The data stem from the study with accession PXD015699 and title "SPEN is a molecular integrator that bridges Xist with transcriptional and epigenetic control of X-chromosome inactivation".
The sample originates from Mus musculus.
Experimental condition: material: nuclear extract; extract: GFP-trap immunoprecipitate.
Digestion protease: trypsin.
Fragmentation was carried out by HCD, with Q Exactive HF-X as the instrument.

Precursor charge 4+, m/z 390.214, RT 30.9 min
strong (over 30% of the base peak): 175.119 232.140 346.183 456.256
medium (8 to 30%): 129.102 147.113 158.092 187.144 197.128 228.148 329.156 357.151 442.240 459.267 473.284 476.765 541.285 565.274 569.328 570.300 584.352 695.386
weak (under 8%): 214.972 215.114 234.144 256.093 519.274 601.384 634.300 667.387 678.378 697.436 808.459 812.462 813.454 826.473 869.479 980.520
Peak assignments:
158.092,y1-NH3
175.119,y1
215.114,y2-NH3
228.148,b2
232.140,y2
329.156,y3-NH3
346.183,y3
442.240,y4-NH3
456.256,b4
459.267,y4
476.765,b9-H2O^2
541.285,b10-H2O^2
570.300,y5-H2O
584.352,b5
697.436,b6
812.462,b7
869.479,b8
Assignment: RALDKLDGTEINGR (99%)
Elemental formula: C64H112N22O23
Monoisotopic mass: 1556.8271 Da
Bonds covered: 10 of 13
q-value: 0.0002
Protein's organism: Mus musculus
Observed mass: 1556.827 Da